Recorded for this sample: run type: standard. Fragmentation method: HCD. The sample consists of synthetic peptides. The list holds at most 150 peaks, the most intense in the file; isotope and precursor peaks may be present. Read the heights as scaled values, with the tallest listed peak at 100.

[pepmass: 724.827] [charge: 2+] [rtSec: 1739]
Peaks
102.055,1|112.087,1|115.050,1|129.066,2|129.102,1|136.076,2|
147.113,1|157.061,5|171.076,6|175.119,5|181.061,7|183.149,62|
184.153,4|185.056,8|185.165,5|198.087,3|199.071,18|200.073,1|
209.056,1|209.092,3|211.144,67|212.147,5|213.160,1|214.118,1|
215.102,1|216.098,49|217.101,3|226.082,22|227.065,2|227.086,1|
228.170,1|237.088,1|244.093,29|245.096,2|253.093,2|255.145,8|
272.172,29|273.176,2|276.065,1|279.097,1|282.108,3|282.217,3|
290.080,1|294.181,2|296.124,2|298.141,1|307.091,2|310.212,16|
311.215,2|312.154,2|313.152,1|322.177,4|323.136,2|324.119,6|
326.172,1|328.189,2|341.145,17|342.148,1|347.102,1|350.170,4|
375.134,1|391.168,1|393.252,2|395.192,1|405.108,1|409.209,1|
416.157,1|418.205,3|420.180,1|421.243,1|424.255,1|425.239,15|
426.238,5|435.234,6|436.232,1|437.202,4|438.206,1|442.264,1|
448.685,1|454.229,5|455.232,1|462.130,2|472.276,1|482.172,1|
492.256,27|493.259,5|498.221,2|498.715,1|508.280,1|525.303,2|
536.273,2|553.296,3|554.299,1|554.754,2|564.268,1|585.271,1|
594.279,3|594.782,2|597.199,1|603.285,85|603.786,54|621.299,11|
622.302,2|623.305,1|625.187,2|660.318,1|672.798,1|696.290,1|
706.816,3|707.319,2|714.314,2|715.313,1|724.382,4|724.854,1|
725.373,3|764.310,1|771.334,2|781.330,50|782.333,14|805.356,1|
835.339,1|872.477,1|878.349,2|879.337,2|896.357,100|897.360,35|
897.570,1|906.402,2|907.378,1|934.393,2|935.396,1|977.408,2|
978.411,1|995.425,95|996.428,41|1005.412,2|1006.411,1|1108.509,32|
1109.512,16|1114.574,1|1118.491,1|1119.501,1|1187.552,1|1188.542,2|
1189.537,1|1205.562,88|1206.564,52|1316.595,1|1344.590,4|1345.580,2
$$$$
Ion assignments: 175.119 -> y1 | 272.172 -> y2 | 435.234 -> y3 | 492.256 -> y4 | 621.299 -> y5 | 781.330 -> y6 | 391.168 -> y6++ | 896.357 -> y7 | 448.685 -> y7++ | 995.425 -> y8 | 498.221 -> y8++ | 1108.509 -> y9 | 554.754 -> y9++ | 1205.562 -> y10 | 603.285 -> y10++ | 244.093 -> b2 | 341.145 -> b3 | 454.229 -> b4 | 553.296 -> b5 | 255.145 -> y2-NH3 | 418.205 -> y3-NH3 | 764.310 -> y6-NH3 | 878.349 -> y7-H2O | 879.337 -> y7-NH3 | 977.408 -> y8-H2O | 1187.552 -> y10-H2O | 1188.542 -> y10-NH3 | 594.279 -> y10-H2O++ | 1316.595 -> y11-H2O | 226.082 -> b2-H2O | 227.065 -> b2-NH3 | 323.136 -> b3-H2O | 324.119 -> b3-NH3 | 437.202 -> b4-NH3 | 536.273 -> b5-NH3 | 216.098 -> a2 | 313.152 -> a3 | 525.303 -> a5 | 183.149 -> int PL-CO | 185.165 -> int LV-CO | 211.144 -> int PL | 213.160 -> int LV | 215.102 -> int VD | 276.065 -> int DC(cam) | 290.080 -> int C(cam)E | 310.212 -> int PLV | 328.189 -> int LVD | 347.102 -> int C(cam)EG | 375.134 -> int VDC(cam) | 405.108 -> int DC(cam)E | 425.239 -> int PLVD | 462.130 -> int DC(cam)EG | 585.271 -> int PLVDC(cam) | 714.314 -> int PLVDC(cam)E | 102.055 -> imm. E | 112.087 -> imm. R-NH3 | 136.076 -> imm. Y | 184.153 -> int PL-CO isotope | 212.147 -> int PL isotope | 217.101 -> a2 isotope | 227.086 -> b2-H2O isotope | 245.096 -> b2 isotope | 273.176 -> y2 isotope | 311.215 -> int PLV isotope | 342.148 -> b3 isotope | 426.238 -> int PLVD isotope | 438.206 -> b4-NH3 isotope | 455.232 -> b4 isotope | 493.259 -> y4 isotope | 554.299 -> b5 isotope | 594.782 -> y10-H2O++ isotope | 603.786 -> y10++ isotope | 622.302 -> y5 isotope | 623.305 -> y5 2nd isotope | 715.313 -> int PLVDC(cam)E isotope | 782.333 -> y6 isotope | 897.360 -> y7 isotope | 978.411 -> y8-H2O isotope | 996.428 -> y8 isotope | 1109.512 -> y9 isotope | 1189.537 -> y10-NH3 isotope | 1206.564 -> y10 isotope
Best candidate: NEPLVDC(cam)EGYPR (99%)
Modified residues: carbamidomethylation on C7; Explained intensity: 89%; Cleavages seen: 10 of 11; Precursor neutral mass: 1447.639 Da